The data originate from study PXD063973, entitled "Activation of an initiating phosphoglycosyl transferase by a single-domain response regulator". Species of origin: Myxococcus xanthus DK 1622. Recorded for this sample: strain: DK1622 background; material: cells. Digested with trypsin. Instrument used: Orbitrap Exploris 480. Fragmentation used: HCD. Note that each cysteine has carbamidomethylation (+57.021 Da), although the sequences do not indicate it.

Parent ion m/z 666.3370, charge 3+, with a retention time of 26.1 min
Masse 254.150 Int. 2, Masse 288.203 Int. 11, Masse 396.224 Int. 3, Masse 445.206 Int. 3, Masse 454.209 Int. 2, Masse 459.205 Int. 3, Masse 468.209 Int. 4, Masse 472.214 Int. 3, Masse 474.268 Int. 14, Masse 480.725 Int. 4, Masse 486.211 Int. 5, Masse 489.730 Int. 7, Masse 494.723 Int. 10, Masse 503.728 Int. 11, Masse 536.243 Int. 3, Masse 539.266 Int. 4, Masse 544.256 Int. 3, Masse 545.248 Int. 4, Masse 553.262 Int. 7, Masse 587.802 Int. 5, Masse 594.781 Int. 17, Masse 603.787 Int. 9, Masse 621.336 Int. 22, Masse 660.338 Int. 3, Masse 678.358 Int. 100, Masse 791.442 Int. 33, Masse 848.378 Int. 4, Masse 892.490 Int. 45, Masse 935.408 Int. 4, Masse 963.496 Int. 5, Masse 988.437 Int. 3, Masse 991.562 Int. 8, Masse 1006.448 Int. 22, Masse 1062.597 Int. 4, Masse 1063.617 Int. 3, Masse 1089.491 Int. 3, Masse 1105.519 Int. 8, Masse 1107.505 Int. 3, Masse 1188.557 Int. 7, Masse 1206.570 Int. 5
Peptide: TPEKDNYSAVTIGFGEIR [99%]
Chemical formula: C88H137N23O30 | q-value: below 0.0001 | Source protein: Large ribosomal subunit protein uL3 (rplC, Q1D706) | Species: Myxococcus xanthus | Observed mass: 1995.989 Da | Residues whose order the peaks leave open: T1-Y7, G15-E16, I17-R18
Peak labels:
Masse 254.150 Int. 2 ?, Masse 288.203 Int. 11 y2, Masse 396.224 Int. 3 y7++, Masse 445.206 Int. 3 ?, Masse 454.209 Int. 2 ?, Masse 459.205 Int. 3 b8-H2O++, Masse 468.209 Int. 4 b8++, Masse 472.214 Int. 3 ?, Masse 474.268 Int. 14 y4, Masse 480.725 Int. 4 ?, Masse 486.211 Int. 5 ?, Masse 489.730 Int. 7 ?, Masse 494.723 Int. 10 b9-H2O++, Masse 503.728 Int. 11 b9++, Masse 536.243 Int. 3 ?, Masse 539.266 Int. 4 ?, Masse 544.256 Int. 3 b10-H2O++, Masse 545.248 Int. 4 ?, Masse 553.262 Int. 7 b10++, Masse 587.802 Int. 5 ?, Masse 594.781 Int. 17 b11-H2O++, Masse 603.787 Int. 9 b11++, Masse 621.336 Int. 22 y5, Masse 660.338 Int. 3 ?, Masse 678.358 Int. 100 y6, Masse 791.442 Int. 33 y7, Masse 848.378 Int. 4 b7, Masse 892.490 Int. 45 y8, Masse 935.408 Int. 4 b8, Masse 963.496 Int. 5 ?, Masse 988.437 Int. 3 b9-H2O, Masse 991.562 Int. 8 y9, Masse 1006.448 Int. 22 b9, Masse 1062.597 Int. 4 y10, Masse 1063.617 Int. 3 ?, Masse 1089.491 Int. 3 ?, Masse 1105.519 Int. 8 b10, Masse 1107.505 Int. 3 ?, Masse 1188.557 Int. 7 b11-H2O, Masse 1206.570 Int. 5 b11